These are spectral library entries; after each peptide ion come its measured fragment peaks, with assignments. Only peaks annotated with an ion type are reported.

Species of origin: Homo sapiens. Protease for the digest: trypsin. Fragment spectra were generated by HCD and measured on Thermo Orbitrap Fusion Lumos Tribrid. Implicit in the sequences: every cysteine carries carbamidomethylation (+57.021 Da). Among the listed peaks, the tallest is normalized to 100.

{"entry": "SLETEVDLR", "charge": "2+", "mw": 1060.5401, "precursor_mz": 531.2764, "peak_list": {"173.128": [100, "a2"], "288.203": [54, "y2"], "732.387": [20, "y6"], "201.123": [20, "b2"], "86.096": [18, "imm(L/I)"], "861.429": [16, "y7"], "175.119": [11, "y1"], "502.298": [9, "y4"], "403.230": [8, "y3"], "631.340": [8, "y5"], "102.055": [6, "imm(E)"], "843.419": [6, "y7-H2O"], "213.087": [4, "internal ET-H2O"], "84.044": [4, "imm(E-H2O)"], "271.176": [3, "y2-NH3"], "231.097": [3, "internal ET"], "342.129": [3, "internal ETE-H2O"], "386.204": [3, "y3-NH3"], "330.165": [2, "b3"], "413.205": [2, "b4-H2O"], "243.133": [2, "internal LE"], "215.138": [2, "internal LE-CO"], "613.330": [2, "y5-H2O"], "158.092": [2, "y1-NH3"], "203.102": [2, "internal ET-CO"], "229.118": [2, "internal EV"], "183.113": [1, "b2-H2O"], "360.141": [1, "internal ETE"], "445.192": [1, "internal TEVD"], "485.272": [1, "y4-NH3"]}}
Posterior probability: 0.99